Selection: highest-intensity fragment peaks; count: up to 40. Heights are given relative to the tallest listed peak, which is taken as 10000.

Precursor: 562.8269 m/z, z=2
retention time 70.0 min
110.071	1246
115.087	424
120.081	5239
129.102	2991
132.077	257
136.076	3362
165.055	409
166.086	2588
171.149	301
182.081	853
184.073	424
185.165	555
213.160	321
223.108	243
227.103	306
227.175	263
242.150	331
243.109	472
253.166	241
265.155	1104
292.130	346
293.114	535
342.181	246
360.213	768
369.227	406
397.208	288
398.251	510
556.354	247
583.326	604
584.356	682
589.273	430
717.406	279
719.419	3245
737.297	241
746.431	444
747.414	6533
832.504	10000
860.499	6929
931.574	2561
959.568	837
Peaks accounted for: a7 = 832.504, b7 = 860.499, b6 = 747.414, immonium F = 120.081, immonium Y = 136.076, a6 = 719.419, y1 = 166.086, a8 = 931.574, y2 = 265.155, b8 = 959.568, b5 = 584.356, LV-CO internal = 185.165, b3 = 398.251, b2 = 242.150, LV internal = 213.160, a5 = 556.354
Likeliest peptide: LQRVSYLVF 99%
Mods: none
Chemical formula: C54H85N13O13
Mass error: +0.2 ppm
Bond coverage: 6 of 8
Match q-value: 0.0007
Protein match: ATP-dependent RNA helicase DDX42 (DDX42, Q86XP3)
Neutral mass: 1123.639 Da

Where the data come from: Sample source (organism): Homo sapiens. Conditions of this sample: material: lung tumor tissue; clinical group: non-small cell lung carcinoma; extract: MHC class I immunoprecipitation (W6/32), eluted peptides. No protease was used to prepare these peptides. Mass spectrometer used: orbitrap.